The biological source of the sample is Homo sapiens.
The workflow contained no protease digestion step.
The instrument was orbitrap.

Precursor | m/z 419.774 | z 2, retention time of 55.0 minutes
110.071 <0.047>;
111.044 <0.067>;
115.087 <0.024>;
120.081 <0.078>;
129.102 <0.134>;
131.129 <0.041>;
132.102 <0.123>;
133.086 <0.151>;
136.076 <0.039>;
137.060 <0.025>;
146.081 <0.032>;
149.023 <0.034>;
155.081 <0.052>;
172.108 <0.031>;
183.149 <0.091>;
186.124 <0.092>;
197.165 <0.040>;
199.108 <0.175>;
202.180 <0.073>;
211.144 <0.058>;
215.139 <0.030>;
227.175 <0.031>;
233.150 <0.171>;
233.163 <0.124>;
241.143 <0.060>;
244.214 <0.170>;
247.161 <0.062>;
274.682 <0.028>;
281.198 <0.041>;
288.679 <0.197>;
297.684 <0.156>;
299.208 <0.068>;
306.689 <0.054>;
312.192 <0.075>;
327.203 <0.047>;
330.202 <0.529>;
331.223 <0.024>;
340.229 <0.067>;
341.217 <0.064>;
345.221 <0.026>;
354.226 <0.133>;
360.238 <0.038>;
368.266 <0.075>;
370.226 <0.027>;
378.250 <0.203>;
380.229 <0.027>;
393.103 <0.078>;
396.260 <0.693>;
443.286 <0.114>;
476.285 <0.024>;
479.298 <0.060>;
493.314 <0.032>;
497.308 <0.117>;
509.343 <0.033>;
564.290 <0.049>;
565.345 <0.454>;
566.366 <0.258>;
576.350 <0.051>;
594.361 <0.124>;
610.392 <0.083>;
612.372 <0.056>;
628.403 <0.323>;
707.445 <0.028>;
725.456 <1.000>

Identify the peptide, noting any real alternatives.
LPGKLPTL
Posterior probability: 99%
Runners-up: none found

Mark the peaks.
132.102 → y1
155.081 → int PG
183.149 → a2
186.124 → int GK
199.108 → int PT
211.144 → b2
215.139 → y2-H2O
233.150 → y2
299.208 → int GKL
312.192 → y3-H2O
330.202 → y3
345.221 → b7-H2O++
354.226 → b7++
368.266 → a4
378.250 → b4-H2O
396.260 → b4
443.286 → y4
493.314 → int PGKLP
509.343 → b5
594.361 → int PGKLPT
610.392 → y6-H2O
628.403 → y6
707.445 → b7
725.456 → y7

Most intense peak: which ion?
The peak at m/z 725.456 comes from y7, that is, the last 7 residues (PGKLPTL), charge 1+.